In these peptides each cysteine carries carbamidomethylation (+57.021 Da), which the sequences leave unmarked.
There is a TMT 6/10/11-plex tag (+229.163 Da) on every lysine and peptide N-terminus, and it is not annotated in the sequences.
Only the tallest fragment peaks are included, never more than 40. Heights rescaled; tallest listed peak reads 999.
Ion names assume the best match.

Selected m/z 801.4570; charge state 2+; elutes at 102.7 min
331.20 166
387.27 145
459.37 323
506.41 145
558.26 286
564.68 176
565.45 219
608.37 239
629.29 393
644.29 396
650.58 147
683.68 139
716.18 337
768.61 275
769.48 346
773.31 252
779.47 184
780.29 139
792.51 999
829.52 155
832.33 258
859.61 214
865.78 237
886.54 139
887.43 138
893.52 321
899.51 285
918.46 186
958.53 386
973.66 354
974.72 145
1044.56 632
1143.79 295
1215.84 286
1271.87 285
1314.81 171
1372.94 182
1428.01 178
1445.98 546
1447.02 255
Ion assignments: 387.27 = y3; 644.29 = y5; 773.31 = y6; 886.54 = y7; 973.66 = y8; 1044.56 = y9; 1143.79 = y10; 1271.87 = y11; 331.20 = b1; 459.37 = b2; 558.26 = b3; 629.29 = b4; 716.18 = b5; 829.52 = b6; 958.53 = b7; 1215.84 = b9; 1314.81 = b10; 1428.01 = b11; 792.51 = precursor-H2O^2; 974.72 = y8 iso1
Interpretation: TQVASLEQEVLR
Estimated probability: 99%
Modified residues: only the fixed ones
Elemental formula: C66[13C]4H121N18[15N]O23
Calculated mass: 1600.8987 Da
Precursor error: +0.5 ppm
Intensity explained: 58%
Cleavages seen: 10 of 11
Protein's organism: Paratrimastix pyriformis
Observed mass: 1600.899 Da
Order not fixed by the main ion series: Q8-E9

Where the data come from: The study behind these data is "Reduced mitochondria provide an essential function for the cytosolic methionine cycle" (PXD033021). Material from Paratrimastix pyriformis was analysed. The sample: material: cells; tmt channels: differential centrifugation subcellular fractions (LOPIT). The proteins underwent trypsin digestion. The peptide ions were fragmented by CID; the mass spectrometer was Orbitrap Fusion. Fragment tolerance: 0.5 m/z.